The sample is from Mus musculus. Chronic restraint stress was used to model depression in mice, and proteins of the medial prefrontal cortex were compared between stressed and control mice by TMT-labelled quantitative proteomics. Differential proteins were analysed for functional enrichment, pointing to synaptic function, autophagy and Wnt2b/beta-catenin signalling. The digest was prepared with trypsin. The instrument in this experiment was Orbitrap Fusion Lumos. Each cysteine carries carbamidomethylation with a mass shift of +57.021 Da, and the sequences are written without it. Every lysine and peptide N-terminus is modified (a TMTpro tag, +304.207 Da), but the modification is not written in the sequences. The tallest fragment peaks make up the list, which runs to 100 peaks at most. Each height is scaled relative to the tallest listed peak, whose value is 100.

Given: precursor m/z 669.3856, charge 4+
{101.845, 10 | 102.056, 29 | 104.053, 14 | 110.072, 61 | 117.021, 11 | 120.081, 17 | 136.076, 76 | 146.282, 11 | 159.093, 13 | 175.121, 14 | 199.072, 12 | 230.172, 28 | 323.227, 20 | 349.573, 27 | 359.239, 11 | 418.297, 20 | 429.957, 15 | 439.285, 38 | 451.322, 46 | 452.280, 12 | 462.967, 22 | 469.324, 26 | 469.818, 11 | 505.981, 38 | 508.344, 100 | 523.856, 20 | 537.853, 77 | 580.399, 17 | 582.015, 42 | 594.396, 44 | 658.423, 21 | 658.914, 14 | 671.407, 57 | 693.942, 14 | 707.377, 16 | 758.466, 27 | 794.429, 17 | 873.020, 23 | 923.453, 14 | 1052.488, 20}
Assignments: 451.322 = y1 +K | 508.344 = y2 +G | 671.407 = y3 +Y | 469.324 = b3++ +KLS | 537.853 = b4++ +H | 594.396 = b5++ +L | 658.423 = b6++ +Q | 439.285 = b6+++ | 693.942 = b7++ +A | 462.967 = b7+++ | 758.466 = b8++ +E | 505.981 = b8+++ | 582.015 = b10+++ +LD | 102.056 = imm. E | 104.053 = imm. M | 110.072 = imm. H | 136.076 = imm. Y
ID: KLSHLQAELDEMYGK
Reliability: secure, 99%
PTMs: only the fixed ones
Chemical formula: C101[13C]21H199N23[15N]6O34S
Mass error: +5.7 ppm
Bond coverage: 10 of 14
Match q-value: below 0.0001
Protein's organism: Mus musculus
Residues whose order the peaks leave open: K1-S3, L9-D10, E11-M12